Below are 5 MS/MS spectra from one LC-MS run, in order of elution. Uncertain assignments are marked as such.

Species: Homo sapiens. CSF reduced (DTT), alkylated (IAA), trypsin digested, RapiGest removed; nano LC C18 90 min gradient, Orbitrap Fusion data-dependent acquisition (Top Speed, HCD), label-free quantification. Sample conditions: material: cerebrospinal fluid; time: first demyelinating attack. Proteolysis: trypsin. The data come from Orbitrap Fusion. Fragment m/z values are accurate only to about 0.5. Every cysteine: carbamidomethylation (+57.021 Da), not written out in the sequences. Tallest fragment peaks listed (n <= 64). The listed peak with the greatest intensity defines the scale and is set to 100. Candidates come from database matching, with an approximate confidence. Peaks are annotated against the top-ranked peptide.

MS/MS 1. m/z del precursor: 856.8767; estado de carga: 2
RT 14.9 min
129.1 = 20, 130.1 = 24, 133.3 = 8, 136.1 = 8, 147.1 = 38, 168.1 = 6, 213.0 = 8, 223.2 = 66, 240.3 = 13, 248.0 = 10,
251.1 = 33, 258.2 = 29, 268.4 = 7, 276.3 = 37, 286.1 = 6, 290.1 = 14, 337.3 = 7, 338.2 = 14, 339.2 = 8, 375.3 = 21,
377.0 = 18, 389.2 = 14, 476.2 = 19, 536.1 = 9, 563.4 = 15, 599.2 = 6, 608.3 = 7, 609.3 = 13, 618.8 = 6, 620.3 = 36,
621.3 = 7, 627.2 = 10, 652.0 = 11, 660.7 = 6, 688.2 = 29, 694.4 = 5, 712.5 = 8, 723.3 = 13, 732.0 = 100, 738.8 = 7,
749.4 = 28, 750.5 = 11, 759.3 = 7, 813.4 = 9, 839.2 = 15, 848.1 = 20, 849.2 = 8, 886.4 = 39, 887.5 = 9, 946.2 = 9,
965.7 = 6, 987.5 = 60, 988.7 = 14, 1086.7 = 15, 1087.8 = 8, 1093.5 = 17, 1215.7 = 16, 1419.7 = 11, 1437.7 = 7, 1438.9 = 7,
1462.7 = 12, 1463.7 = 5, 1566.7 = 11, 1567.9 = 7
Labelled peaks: y1 +K 147.1, y4 +EEA 476.2, y7 +SGE 749.4, y14 1437.7, b2 +KM(ox) 276.3, b3 +V 375.3, b6 +SNM(ox) 723.3, b15 1566.7, y1-18 129.1, y1-17 130.1, y9-17 886.4, y13-18^2 660.7, y14-18 1419.7, b2-18 258.2, a2 248.0, parent-18^2 848.1, y7 iso1 750.5, y9-17 iso1 887.5
Call: KM(ox)VSNM(ox)SGPSGEEEAK 0.90

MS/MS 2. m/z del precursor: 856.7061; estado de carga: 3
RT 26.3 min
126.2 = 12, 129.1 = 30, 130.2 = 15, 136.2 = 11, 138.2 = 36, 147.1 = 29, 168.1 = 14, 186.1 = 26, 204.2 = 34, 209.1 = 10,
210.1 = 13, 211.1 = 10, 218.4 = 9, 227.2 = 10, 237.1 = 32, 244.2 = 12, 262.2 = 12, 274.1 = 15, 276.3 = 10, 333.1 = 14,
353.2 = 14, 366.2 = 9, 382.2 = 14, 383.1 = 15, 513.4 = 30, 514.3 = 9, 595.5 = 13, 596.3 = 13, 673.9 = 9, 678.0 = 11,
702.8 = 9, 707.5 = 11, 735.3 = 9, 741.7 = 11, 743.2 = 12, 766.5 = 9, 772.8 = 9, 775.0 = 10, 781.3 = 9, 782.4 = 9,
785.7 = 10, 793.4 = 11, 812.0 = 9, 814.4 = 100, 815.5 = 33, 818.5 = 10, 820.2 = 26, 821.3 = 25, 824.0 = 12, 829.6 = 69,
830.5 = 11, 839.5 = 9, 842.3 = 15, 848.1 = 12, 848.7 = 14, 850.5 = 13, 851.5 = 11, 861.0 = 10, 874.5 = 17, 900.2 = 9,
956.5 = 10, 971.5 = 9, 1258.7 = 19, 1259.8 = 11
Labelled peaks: y9 971.5, y16^2 829.6, y5 or b6 513.4, Y immonium 136.2
Call: HGSSSGSSSHYGQHGSGSRQSSGHGR 0.60; or something else 0.40

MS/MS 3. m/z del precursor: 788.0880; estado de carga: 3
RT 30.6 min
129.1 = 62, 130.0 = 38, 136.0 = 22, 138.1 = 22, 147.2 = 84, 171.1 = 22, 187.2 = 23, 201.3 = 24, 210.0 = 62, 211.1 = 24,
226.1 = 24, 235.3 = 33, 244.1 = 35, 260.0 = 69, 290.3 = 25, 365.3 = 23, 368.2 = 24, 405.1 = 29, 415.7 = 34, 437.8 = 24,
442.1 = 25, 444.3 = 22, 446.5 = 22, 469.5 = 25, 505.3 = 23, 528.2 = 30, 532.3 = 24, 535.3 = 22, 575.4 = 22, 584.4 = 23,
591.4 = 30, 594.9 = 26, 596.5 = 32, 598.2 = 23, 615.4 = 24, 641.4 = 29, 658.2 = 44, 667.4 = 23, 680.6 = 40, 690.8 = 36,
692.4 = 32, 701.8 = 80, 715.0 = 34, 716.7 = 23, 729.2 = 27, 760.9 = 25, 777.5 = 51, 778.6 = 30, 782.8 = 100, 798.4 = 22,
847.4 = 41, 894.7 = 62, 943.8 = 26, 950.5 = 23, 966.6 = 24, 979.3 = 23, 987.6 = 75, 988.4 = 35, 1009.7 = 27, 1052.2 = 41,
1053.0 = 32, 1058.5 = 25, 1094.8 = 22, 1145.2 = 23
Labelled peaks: b4 469.5, b5 +D 584.4, b12^2 598.2, b21^2 1094.8, b11-18^2 or y14^3 532.3, b6 or y11^2 641.4
Call: ELLLDGGALQALGPRAFAHCPR 0.45; or EVMLENYSHLVSLGIAFSKPK 0.05; or something else 0.50
The fragments do not clearly separate these candidates.

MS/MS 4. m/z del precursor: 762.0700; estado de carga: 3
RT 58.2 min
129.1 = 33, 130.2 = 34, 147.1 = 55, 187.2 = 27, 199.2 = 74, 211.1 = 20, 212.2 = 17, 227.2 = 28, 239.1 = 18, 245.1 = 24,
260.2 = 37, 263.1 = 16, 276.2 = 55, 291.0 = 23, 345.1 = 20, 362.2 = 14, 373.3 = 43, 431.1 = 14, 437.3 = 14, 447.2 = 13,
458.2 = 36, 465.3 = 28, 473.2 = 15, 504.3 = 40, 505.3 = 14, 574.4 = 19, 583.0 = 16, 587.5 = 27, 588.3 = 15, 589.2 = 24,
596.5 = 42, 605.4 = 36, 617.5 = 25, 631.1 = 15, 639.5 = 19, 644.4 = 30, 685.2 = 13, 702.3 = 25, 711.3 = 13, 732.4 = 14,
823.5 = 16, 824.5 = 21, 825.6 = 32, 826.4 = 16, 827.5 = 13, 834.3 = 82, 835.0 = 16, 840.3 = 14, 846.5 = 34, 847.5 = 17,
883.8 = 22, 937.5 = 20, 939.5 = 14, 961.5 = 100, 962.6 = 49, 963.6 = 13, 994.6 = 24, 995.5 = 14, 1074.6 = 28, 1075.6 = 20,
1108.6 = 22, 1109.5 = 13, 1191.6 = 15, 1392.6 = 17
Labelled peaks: y1 +K 147.1, y2 +I 260.2, y3 +L 373.3, y3^2 187.2, y4 +M 504.3, y5 +I 617.5, y6 +D 732.4, y7 +N 846.5, y8 +D 961.5, y9 +L 1074.6, b2 +II 227.2, b4 +TH 465.3, b7 +PNF 823.5, b8 +N 937.5, b9 +G 994.6, b10 +N 1108.6, b11^2 +T 605.4, b15^2 834.3, y1-18 129.1, b4-18 447.2, b11-18 1191.6, b11-18^2 596.5, a2 199.2, y4 iso1 505.3, y7 iso1 847.5, y8 iso1 962.6, b9 iso1 995.5, y9 iso1 1075.6, b10 iso1 1109.5
Call: IITHPNFNGNTLDNDIMLIK with an M+1 precursor 0.90

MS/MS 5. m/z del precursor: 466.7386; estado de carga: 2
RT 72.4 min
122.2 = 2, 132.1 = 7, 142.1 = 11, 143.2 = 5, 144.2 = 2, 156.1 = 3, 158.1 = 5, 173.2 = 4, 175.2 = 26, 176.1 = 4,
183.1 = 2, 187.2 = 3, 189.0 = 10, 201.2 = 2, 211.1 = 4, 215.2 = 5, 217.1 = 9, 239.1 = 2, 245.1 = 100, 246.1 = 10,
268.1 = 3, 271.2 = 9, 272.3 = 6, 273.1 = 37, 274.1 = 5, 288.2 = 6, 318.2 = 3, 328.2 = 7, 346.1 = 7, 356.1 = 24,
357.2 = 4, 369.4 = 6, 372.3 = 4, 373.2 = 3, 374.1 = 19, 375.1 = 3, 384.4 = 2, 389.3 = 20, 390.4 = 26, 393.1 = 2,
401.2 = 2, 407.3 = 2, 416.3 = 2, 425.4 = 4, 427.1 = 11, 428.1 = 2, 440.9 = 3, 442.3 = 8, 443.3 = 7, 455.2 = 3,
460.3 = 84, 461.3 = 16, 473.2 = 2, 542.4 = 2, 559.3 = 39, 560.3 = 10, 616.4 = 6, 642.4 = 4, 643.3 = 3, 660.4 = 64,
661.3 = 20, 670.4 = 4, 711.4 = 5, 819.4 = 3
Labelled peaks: y1 +R 175.2, y2 +L 288.2, y5 +LAS 559.3, b2 +DE 245.1, b3 +E 374.1, y1-17 158.1, y5-17 542.4, y6-18 670.4, b3-18 356.1, a2 217.1, a3 346.1, y2-17 or y5-18^2 271.2, y5 iso1 560.3
Call: DEELASLR 0.85; or something else 0.15